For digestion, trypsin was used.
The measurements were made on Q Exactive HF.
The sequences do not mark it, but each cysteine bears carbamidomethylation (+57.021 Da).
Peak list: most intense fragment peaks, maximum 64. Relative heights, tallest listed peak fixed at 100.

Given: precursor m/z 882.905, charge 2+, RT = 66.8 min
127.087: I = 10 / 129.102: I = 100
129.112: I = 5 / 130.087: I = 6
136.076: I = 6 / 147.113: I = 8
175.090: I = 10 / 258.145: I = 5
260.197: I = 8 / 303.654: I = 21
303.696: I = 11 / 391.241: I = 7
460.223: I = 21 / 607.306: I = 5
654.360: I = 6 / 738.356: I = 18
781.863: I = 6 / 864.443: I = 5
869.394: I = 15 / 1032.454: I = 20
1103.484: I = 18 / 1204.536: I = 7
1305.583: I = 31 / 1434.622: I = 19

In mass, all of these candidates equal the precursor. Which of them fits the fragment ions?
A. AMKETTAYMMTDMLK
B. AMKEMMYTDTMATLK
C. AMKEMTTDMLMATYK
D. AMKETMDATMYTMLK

Selected: A, AMKETTAYMMTDMLK. The number of matched b and y ions is 13 for A, 6 for B, 5 for C and 8 for D.

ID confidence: firm, 99%
Peaks accounted for: y1 = 147.113; y2 = 260.197; y3 = 391.241; y5 = 607.306; y6 = 738.356; y7 = 869.394; y8 = 1032.454; y9 = 1103.484; y10 = 1204.536; y11 = 1305.583; y12 = 1434.622; y13 2+ = 781.863; b4 = 460.223; y1-H2O = 129.102; y1-NH3 = 130.087; a2 = 175.090; int KE = 258.145; imm. Y = 136.076